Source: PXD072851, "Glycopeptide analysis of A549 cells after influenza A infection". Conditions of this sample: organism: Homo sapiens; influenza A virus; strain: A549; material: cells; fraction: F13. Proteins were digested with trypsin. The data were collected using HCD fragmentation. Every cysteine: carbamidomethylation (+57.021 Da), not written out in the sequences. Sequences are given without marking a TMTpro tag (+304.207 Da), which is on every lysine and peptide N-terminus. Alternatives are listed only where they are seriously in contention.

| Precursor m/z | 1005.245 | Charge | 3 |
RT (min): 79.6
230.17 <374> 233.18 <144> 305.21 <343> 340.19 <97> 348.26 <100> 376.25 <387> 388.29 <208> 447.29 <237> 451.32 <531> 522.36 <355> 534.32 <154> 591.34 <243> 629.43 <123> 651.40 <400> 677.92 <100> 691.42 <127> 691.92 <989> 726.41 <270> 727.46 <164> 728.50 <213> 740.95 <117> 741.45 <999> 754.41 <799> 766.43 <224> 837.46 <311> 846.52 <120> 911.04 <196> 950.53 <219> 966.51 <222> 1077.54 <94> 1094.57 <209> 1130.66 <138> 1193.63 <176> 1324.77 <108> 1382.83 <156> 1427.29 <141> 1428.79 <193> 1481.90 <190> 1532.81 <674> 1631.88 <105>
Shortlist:
1. AASGYPVKVPLEVQEADEAK: very high
Chemical formula: C117[13C]21H224N26[15N]6O41 | Calculated monoisotopic mass: 3012.6953 Da | Backbone bonds with an ion: 17 of 19 | Protein's organism: Homo sapiens | Order taken from the database: P6-V7, P10-L11
Identified fragments:
* 741.45 = b9++
* 691.92 = b8++
* 754.41 = b5
* 1532.81 = y11
* 451.32 = y1
* 651.40 = y3
* 376.25 = b1
* 522.36 = y2
* 305.21 = whole tag
* 837.46 = y5
* 726.41 = a5
* 591.34 = b4
* 447.29 = b2
* 766.43 = y4
* 966.51 = y6
* 950.53 = b7
* 728.50 = int(PVKV)
* 1094.57 = y7
* 911.04 = b12++
* 1481.90 = b9
* 1193.63 = y8
* 1382.83 = b8
* 534.32 = b3
* 1130.66 = y15++
* 629.43 = int(PVK)
* 846.52 = b11++
* 1631.88 = y12
* 348.26 = a1
* 340.19 = int(PLE)
* 1077.54 = y7-NH3